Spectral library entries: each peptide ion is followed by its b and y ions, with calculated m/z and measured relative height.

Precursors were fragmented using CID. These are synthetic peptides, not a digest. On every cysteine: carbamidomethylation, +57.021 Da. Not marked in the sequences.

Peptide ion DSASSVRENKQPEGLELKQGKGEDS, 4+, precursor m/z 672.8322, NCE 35
203.07[0.020] "b2+"
274.10[0.010] "b3+"
352.17[0.020] "b7++"
361.14[0.020] "b4+"
407.14[0.020] "y4+"
424.71[0.030] "y8++"
448.17[0.010] "b5+"
481.25[0.240] "y9++"
496.25[0.080] "y14+++"
533.60[0.040] "b15+++"
535.24[0.040] "y5+"
537.76[0.030] "b10++"
538.94[0.010] "y15+++"
545.77[0.050] "y10++"
547.24[0.030] "b6+"
581.64[0.020] "y16+++"
592.26[0.240] "y6+"
601.79[0.400] "b11++"
614.31[0.030] "b17+++"
619.65[0.090] "y17+++"
630.83[0.120] "y12++"
657.00[0.010] "b18+++"
695.35[0.040] "y13++"
703.34[0.190] "b7+"
714.84[0.070] "b13++"
720.32[0.070] "y7+"
743.35[0.010] "b14++"
743.87[1.000] "y14++"
747.72[0.090] "y20+++"
761.40[0.050] "b21+++"
776.73[0.300] "y21+++"
780.40[0.020] "b22+++"
799.89[0.250] "b15++"
805.74[0.610] "y22+++"
807.90[0.100] "y15++"
823.42[0.140] "b23+++"
829.42[0.430] "y23+++"
832.38[0.070] "b8+"
848.41[0.070] "y8+"
858.43[0.020] "y24+++"
861.76[0.090] "b24+++"
864.41[0.250] "b16++"
871.95[0.010] "y16++"
920.96[0.120] "b17++"
928.97[0.030] "y17++"
946.42[0.060] "b9+"
961.49[0.030] "y9+"
985.00[0.050] "b18++"
1074.52[0.150] "b10+"
1090.54[0.020] "y10+"
1202.58[0.020] "b11+"
1203.62[0.020] "y11+"
1260.64[0.010] "y12+"

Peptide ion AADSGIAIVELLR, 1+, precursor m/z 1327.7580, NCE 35
401.29[0.020] "y3+"
586.28[0.020] "b7+"
699.37[0.020] "b8+"
742.48[0.010] "y6+"
813.52[0.010] "y7+"
926.60[0.010] "y8+"
927.48[0.020] "b10+"
983.62[0.030] "y9+"
1040.56[0.030] "b11+"
1070.66[1.000] "y10+"
1185.68[0.070] "y11+"

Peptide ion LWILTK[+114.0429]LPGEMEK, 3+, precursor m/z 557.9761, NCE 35
300.17[0.210] "b2+"
345.66[0.260] "y6++"
402.20[0.040] "y7++"
413.25[0.100] "b3+"
435.27[0.020] "b6++"
491.81[0.100] "b7++"
523.27[0.060] "y8++"
526.34[0.070] "b4+"
536.24[0.020] "y4+"
540.33[0.050] "b8++"
573.79[0.080] "y9++"
593.26[0.040] "y5+"
627.39[0.110] "b5+"
630.34[0.130] "y10++"
686.88[1.000] "y11++"
690.31[0.620] "y6+"
779.92[0.030] "y12++"
803.40[0.040] "y7+"
869.52[0.040] "b6+"
982.61[0.050] "b7+"

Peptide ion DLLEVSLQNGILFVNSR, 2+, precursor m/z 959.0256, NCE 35
342.20[0.107] "b3+"
376.19[0.381] "y3+"
471.24[0.083] "b4+"
475.26[0.369] "y4+"
570.31[0.179] "b5+"
574.31[0.024] "y10++"
622.33[1.000] "y5+"
630.86[0.012] "y11++"
657.35[0.107] "b6+"
674.37[0.024] "y12++"
723.91[0.036] "y13++"
735.41[0.810] "y6+"
770.43[0.143] "b7+"
788.43[0.131] "y14++"
844.97[0.095] "y15++"
848.50[0.071] "y7+"
898.49[0.190] "b8+"
901.51[0.024] "y16++"
905.52[0.274] "y8+"
1012.53[0.143] "b9+"
1019.56[0.345] "y9+"
1069.55[0.095] "b10+"
1147.62[0.274] "y10+"
1182.64[0.405] "b11+"
1260.71[0.119] "y11+"
1295.72[0.488] "b12+"
1347.74[0.333] "y12+"
1442.79[0.250] "b13+"
1446.81[0.095] "y13+"
1541.86[0.381] "b14+"
1655.90[0.060] "b15+"
1742.93[0.024] "b16+"